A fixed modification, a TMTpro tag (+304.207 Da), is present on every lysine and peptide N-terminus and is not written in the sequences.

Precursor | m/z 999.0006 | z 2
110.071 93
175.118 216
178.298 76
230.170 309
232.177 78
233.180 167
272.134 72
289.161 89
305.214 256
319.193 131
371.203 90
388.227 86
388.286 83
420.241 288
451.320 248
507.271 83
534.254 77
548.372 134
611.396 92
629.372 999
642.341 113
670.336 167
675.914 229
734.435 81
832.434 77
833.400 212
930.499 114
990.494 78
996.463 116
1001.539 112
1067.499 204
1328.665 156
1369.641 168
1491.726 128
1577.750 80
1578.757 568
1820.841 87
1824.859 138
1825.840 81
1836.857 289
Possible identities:
1) DSYYYAVSDLQVGGR | 99%
Molecular formula: C83[13C]7H134N20[15N]2O29
Calculated monoisotopic mass: 1995.9863 Da
Mass error: +0.2 ppm
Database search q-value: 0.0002
Source protein: Netrin-1 (Ntn1, O09118)
Protein positions: 270-284
Protein's organism: Mus musculus
Precursor neutral mass: 1995.987 Da
Stretches of unproven order: V7-D9, L10-Q11
Annotation: 175.118 y_1; 289.161 y_3; 388.227 y_4; 629.372 y_6; 930.499 y_9; 1001.539 y_10; 1577.750 y_14; 420.241 b_1; 507.271 b_2; 670.336 b_3; 833.400 b_4; 996.463 b_5; 1067.499 b_6; 272.134 y_3-NH3; 371.203 y_4-NH3; 642.341 a_3; 990.494 precursor-NH3(2+); 305.214 tag ion

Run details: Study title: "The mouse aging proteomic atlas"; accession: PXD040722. In terms of species, the sample is from Mus musculus. Recorded for this sample: strain: C57BL/6J; genotype: wild type; mixed in run: ages 6, 15, 24 and 30 months. The enzyme used for digestion was trypsin. Acquired on Orbitrap Fusion Lumos.